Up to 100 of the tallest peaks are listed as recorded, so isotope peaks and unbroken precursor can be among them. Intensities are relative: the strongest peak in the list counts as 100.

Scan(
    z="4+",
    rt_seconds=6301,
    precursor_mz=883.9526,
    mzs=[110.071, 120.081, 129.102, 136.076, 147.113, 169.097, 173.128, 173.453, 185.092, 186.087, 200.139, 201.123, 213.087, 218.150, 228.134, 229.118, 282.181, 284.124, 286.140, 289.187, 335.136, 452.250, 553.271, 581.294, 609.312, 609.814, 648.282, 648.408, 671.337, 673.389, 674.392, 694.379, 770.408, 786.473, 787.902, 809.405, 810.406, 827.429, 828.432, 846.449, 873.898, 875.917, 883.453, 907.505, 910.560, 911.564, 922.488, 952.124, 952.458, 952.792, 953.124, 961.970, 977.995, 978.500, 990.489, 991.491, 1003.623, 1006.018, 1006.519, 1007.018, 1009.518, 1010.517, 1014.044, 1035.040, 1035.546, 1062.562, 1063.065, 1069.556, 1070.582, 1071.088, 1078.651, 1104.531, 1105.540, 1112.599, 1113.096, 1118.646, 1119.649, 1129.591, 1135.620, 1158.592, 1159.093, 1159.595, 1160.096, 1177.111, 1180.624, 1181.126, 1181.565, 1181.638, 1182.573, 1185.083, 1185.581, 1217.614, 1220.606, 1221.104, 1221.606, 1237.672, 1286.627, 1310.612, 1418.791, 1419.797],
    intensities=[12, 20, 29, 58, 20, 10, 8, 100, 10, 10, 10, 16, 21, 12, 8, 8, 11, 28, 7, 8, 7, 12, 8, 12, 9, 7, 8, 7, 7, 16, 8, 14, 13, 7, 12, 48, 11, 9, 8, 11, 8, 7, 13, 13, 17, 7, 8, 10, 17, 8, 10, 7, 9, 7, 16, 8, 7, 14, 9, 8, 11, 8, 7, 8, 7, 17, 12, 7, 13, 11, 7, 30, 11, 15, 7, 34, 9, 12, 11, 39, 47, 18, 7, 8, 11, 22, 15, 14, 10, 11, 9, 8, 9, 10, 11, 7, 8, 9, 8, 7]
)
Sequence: ANLKDEVGYNLPAIIHFDLVEGDSLDIEYAAK, 99%
PTMs: none; Formula: C160H246N38O52; Monoisotopic mass: 3531.7773 Da; Mass error: +1.1 ppm; Share of listed intensity explained: 49%; Cleavages seen: 20 of 31; Protein match: Fumarate hydratase class I / tartrate dehydratase, alpha subunit (SMUL_1680, A0AA86ANP5); Precursor neutral mass: 3531.781 Da
Fragment ions:
110.071 Imm-H
120.081 Imm-F
129.102 y1-H2O+
136.076 Imm-Y
147.113 y1+
186.087 b2+
200.139 y2-H2O+
201.123 y2-NH3+
218.150 y2+
282.181 int LPA
286.140 int EVG
289.187 y3+
335.136 int GYN
452.250 y4+
581.294 y5+
609.312 b11++
609.814 b11++ M+1
671.337 b6+
694.379 y6+
770.408 b7+
809.405 y7+
810.406 y7+ M+1
827.429 b8+
828.432 b8+ M+1
922.488 y8+
990.489 b9+
991.491 b9+ M+1
1006.018 b18++
1006.519 b18++ M+1
1007.018 b18++ M+2
1009.518 y9+
1010.517 y9+ M+1
1062.562 b19++
1063.065 b19++ M+1
1104.531 b10+
1105.540 b10+ M+1
1158.592 y21++
1159.093 y21++ M+1
1159.595 y21++ M+2
1160.096 y21++ M+3
1181.565 y11+
1182.573 y11+ M+1
1217.614 b11+
1310.612 y12+

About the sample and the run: Organisms in this study: Sulfurospirillum multivorans and Sulfurospirillum cavolei NBRC 109482. Sample details: material: cells; extract: crude extract, short SDS gel cleanup. The enzyme used for digestion was trypsin. Fragmentation by HCD; spectra measured on Orbitrap Fusion.